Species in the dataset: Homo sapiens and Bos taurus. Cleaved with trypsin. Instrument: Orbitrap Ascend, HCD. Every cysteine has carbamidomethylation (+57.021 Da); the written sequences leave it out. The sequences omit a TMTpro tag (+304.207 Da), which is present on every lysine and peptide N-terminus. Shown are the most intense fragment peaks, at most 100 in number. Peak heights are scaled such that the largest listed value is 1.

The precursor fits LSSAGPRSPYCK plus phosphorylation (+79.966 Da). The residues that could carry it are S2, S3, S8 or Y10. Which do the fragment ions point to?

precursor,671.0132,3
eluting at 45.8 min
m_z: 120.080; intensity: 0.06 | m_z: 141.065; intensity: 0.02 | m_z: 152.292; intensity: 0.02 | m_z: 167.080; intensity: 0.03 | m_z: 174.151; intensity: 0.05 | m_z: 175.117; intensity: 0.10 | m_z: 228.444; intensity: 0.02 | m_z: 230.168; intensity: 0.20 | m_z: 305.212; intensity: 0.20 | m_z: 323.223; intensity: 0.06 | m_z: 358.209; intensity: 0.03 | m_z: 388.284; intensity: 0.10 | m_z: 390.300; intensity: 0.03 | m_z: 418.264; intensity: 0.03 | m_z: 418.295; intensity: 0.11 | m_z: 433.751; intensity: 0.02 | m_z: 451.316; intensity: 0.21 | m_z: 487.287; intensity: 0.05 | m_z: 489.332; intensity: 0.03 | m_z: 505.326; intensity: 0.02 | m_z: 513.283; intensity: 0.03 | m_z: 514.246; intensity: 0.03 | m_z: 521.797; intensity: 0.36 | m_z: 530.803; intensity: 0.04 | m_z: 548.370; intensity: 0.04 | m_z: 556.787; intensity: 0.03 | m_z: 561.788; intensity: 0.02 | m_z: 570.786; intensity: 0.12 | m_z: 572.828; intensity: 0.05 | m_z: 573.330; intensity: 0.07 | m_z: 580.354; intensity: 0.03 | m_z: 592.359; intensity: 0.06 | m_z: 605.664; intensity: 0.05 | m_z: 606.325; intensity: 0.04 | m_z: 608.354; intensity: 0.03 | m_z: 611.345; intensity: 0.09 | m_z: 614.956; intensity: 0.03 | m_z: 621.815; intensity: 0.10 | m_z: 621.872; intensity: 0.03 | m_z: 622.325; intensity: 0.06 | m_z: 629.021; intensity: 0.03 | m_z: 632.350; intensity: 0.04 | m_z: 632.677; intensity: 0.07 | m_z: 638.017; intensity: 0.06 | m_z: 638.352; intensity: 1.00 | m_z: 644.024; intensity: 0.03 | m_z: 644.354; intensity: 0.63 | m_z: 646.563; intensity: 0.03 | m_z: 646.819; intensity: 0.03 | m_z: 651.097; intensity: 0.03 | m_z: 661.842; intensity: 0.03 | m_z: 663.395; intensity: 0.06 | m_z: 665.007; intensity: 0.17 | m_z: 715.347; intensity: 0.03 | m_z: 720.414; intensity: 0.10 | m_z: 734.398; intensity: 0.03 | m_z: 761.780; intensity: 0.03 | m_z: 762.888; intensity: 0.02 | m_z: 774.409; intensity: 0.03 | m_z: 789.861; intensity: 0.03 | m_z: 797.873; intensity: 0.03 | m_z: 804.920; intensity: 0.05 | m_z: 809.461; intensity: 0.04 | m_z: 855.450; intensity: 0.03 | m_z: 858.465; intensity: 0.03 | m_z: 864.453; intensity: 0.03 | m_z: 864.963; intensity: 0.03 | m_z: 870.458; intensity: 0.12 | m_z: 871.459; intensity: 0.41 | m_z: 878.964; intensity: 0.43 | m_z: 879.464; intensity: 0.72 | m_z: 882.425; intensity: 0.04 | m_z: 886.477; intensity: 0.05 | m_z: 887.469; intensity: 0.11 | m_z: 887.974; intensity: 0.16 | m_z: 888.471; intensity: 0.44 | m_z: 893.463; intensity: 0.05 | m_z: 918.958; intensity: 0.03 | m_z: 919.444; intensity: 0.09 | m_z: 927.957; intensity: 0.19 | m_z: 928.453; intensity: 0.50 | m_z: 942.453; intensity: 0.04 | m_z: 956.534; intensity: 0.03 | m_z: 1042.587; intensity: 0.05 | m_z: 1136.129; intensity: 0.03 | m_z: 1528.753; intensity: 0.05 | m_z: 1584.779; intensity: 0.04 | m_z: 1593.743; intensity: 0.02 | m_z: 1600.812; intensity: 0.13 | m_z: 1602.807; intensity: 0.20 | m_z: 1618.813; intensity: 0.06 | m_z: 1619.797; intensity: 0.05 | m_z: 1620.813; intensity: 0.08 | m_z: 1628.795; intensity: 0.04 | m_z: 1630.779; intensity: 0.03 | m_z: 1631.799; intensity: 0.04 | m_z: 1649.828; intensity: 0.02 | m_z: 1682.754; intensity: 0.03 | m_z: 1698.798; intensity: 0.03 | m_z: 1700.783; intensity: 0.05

The ions b8++ at 570.786, y3 at 774.409 and y4 at 871.459 fit S8 and not Y10. There is a fit between b3 at 592.359, b4 at 663.395 and b5 at 720.414 and S8, and none between b3 at 592.359, b4 at 663.395 and b5 at 720.414 and S3. S8 accounts for b3 at 592.359, b4 at 663.395 and b5 at 720.414, which S2 cannot do. The residue carrying it is S8: LSSAGPRS[+79.9663]PYCK.

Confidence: 99%
Explained peaks: 638.352 [precursor-H3PO4+++], 871.459 [y4], 521.797 [b8-H3PO4++], 451.316 [y1], 305.212 [tag ion], 665.007 [precursor-H2O+++], 570.786 [b8++], 418.295 [b1], 720.414 [b5], 611.345 [y2], 592.359 [b3], 663.395 [b4], 487.287 [b7++], 1042.587 [b8-H3PO4], 956.534 [b7-NH3], 390.300 [a1], 774.409 [y3], 505.326 [b2]